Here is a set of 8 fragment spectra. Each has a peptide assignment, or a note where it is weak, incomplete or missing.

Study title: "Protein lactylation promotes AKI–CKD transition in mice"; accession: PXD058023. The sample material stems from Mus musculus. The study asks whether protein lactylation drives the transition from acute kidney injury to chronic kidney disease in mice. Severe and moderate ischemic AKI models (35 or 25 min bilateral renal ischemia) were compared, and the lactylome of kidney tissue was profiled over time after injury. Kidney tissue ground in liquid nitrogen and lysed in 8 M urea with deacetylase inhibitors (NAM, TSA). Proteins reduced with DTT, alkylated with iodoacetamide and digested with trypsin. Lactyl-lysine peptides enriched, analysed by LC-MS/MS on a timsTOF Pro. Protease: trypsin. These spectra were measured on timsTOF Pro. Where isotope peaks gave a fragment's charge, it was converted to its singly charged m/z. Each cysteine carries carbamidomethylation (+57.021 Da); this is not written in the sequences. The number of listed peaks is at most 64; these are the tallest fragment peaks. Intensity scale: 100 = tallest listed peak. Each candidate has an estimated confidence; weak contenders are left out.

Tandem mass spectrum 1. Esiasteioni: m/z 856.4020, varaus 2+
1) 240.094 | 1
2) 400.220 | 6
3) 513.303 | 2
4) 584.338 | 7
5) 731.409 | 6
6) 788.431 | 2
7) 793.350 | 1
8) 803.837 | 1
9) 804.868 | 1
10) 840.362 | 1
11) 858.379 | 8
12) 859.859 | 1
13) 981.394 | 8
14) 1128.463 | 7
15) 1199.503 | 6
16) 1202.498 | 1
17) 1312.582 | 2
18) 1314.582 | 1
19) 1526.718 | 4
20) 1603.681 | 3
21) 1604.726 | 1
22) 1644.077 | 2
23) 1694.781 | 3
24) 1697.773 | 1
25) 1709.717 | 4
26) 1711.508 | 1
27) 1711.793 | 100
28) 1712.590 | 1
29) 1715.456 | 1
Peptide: GQK[hydroxyisobutyryl]IAFGGEM[Oxidation]DEATR (0.40)
Interpreted peaks:
1711.793	p
981.394	y9
1128.463	y10
584.338	b5
400.220	b3
731.409	b6
1199.503	y11
1526.718	y13
788.431	b7
1312.582	y12
513.303	b4

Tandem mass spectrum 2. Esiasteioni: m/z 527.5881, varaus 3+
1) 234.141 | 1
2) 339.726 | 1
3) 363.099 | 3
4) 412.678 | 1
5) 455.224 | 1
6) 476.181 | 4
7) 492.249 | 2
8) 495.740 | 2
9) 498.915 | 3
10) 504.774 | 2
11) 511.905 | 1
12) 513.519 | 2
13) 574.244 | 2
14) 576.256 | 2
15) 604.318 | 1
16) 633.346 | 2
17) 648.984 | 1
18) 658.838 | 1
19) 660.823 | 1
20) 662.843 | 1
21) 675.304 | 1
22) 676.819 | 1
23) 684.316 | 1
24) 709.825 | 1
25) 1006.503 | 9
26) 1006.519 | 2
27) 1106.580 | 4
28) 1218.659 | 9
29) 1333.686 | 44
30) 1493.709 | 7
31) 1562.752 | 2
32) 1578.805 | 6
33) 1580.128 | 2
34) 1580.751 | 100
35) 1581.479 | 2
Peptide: SCDLVGEKDK[hydroxyisobutyryl]ESK (0.45); else SCDLVGEK[hydroxyisobutyryl]DKESK (0.40)
The peaks do not settle the modification site.
Interpreted peaks under the best match:
1580.751	p
1333.686	y11
1218.659	y10
1006.503	y8
1493.709	y12
476.181	b4
363.099	b3
658.838	y11-NH3++
234.141	y2

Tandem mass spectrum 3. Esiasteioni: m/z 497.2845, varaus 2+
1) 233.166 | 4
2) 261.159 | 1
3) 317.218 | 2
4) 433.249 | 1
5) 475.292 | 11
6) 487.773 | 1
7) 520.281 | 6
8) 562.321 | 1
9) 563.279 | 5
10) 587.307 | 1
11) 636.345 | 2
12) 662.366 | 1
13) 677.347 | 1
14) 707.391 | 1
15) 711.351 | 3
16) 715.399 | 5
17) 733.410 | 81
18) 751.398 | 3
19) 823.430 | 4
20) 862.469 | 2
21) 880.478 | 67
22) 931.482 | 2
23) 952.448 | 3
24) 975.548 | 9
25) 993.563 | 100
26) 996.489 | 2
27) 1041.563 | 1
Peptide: IFK[hydroxyisobutyryl]SDGLK (0.85)
Interpreted peaks:
993.563	p
733.410	y6
880.478	y7
475.292	b3
715.399	y6-H2O
233.166	a2
862.469	y7-H2O
317.218	y3
677.347	b5
562.321	b4
261.159	b2

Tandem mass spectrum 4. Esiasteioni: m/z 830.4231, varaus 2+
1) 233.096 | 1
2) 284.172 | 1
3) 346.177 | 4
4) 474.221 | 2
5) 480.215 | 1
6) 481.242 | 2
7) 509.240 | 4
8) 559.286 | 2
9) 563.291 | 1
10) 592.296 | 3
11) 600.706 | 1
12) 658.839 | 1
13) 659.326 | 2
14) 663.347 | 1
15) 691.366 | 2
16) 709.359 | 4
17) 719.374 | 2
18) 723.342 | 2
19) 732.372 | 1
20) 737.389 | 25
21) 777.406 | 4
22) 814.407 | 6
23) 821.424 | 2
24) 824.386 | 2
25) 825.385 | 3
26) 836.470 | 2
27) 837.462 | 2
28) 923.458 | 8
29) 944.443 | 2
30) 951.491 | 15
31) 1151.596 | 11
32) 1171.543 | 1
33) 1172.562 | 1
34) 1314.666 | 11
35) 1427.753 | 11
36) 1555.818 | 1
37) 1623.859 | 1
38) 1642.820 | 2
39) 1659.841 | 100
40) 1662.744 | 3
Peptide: TMIYK[Lactyl]DVPENLHK (0.75)
Interpreted peaks:
1659.841	p
737.389	y6
951.491	y8
1314.666	y10
1427.753	y11
1151.596	y9
923.458	b7
346.177	b3
709.359	b5
509.240	b4
592.296	int. IYK[Lactyl]D
719.374	y6-H2O
821.424	p-H2O++
836.470	y7
824.386	b6
284.172	y2
233.096	b2

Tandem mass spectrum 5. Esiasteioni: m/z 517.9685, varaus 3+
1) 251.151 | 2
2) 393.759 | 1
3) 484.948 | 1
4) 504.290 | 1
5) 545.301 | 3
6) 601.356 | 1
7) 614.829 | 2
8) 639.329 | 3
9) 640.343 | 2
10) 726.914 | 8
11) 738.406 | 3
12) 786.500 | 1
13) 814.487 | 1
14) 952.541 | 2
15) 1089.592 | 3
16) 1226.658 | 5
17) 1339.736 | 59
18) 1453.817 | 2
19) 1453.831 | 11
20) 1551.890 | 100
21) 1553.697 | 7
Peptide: VILHHK[hydroxyisobutyryl]VYDLTK (0.90)
Interpreted peaks:
1551.890	p
1339.736	y10
726.914	y11++
1226.658	y9
545.301	y8++
738.406	y6
639.329	y5
1089.592	y8
952.541	y7
814.487	b6
484.948	y11+++
786.500	a6

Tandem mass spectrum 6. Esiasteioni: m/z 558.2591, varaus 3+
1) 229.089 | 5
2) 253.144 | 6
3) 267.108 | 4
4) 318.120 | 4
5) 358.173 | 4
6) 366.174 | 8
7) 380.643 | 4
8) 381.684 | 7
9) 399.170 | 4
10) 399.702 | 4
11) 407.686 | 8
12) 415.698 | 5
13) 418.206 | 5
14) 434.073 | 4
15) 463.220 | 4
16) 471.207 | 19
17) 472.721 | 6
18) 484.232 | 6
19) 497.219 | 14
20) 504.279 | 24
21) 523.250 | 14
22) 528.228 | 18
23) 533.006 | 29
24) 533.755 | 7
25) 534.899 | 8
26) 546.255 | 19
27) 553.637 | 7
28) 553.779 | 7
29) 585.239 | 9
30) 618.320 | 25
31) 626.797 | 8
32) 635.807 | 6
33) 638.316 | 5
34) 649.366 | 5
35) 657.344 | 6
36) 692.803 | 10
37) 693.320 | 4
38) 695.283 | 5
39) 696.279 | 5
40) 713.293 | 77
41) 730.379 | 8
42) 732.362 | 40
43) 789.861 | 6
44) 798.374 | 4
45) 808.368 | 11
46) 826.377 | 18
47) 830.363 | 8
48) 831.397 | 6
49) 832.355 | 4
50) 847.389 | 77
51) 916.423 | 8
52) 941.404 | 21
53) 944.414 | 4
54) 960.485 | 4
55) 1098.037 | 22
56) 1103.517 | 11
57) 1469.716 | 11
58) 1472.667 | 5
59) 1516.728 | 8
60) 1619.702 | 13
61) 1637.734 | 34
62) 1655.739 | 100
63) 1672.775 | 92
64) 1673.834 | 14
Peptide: EHVMSEIDNNK[hydroxyisobutyryl]DR (0.90)
Interpreted peaks:
713.293	b6
847.389	y6
732.362	y5
618.320	y4
504.279	y3
941.404	b8
471.207	b8++
528.228	b9++
826.377	b7
497.219	b4
808.368	b7-H2O
830.363	y6-NH3
366.174	b3
695.283	b6-H2O
358.173	y5-NH3++
267.108	b2
960.485	y7

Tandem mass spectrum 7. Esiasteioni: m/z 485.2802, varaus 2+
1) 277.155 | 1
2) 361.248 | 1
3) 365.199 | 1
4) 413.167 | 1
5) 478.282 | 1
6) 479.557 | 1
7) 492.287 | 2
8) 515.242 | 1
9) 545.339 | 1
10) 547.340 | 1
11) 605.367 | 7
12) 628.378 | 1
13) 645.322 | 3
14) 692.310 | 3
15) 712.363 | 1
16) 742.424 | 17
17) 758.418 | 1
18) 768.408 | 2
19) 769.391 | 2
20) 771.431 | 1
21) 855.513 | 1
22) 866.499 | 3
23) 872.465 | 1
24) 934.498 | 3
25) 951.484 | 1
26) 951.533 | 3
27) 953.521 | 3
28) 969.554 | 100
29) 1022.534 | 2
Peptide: NIHIMK[hydroxyisobutyryl]K (0.80); else NIHIMKK[hydroxyisobutyryl] (0.05)
The peaks do not settle the modification site.
Interpreted peaks under the best match:
969.554	p
742.424	y5
605.367	y4
492.287	y3
365.199	b3
855.513	y6
478.282	b4
361.248	y2

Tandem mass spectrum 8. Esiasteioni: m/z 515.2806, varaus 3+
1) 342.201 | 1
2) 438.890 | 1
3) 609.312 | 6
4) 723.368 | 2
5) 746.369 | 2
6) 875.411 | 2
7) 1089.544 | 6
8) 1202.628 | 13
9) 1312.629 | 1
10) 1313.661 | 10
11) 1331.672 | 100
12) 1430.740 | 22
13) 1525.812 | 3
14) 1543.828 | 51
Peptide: LVELK[hydroxyisobutyryl]EHPAHER (0.90)
Interpreted peaks:
1331.672	y10
1543.828	p
1430.740	y11
1202.628	y9
1313.661	y10-H2O
1089.544	y8
609.312	y5
875.411	y7
746.369	y6
342.201	b3